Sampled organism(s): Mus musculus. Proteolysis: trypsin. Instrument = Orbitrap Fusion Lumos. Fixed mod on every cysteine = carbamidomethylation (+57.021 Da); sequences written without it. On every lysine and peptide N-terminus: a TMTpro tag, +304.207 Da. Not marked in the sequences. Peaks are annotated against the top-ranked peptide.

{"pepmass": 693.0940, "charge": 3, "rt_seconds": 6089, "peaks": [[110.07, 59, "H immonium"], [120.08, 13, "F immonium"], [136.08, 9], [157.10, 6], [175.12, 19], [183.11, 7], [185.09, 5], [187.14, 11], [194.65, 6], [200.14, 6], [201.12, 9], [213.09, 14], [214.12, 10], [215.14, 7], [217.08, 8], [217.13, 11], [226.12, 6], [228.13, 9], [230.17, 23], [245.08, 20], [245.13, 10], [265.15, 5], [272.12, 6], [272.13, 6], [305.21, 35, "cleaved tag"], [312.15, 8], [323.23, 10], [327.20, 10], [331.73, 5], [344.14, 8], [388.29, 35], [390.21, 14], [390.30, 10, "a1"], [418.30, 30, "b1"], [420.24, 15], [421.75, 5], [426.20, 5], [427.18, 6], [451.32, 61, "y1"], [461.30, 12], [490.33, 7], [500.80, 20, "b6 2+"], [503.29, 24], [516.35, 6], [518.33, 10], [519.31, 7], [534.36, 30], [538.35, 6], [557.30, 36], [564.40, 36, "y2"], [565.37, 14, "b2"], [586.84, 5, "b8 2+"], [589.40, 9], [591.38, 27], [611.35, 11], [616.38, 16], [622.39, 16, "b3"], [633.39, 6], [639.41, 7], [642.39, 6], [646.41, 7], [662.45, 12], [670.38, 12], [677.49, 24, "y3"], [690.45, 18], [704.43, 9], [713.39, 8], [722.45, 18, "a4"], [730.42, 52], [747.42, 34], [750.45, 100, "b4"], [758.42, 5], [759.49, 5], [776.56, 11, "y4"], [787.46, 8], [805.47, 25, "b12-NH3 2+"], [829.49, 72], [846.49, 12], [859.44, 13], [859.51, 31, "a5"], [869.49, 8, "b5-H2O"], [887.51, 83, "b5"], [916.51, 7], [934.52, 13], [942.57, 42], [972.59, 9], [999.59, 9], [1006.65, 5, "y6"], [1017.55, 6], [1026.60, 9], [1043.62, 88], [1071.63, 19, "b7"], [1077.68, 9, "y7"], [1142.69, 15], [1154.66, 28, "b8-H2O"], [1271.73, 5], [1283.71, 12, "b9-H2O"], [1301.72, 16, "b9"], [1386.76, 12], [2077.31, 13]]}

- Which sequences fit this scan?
  LFGQHLATEVILK (99%)

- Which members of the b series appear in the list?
  b1, b2, b3, b4, b5, b6, b7, b8 and b9.

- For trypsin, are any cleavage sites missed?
  None.

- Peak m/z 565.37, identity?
  You are looking at b2 at m/z 565.37, which corresponds to the first 2 residues (LF), charge 1+.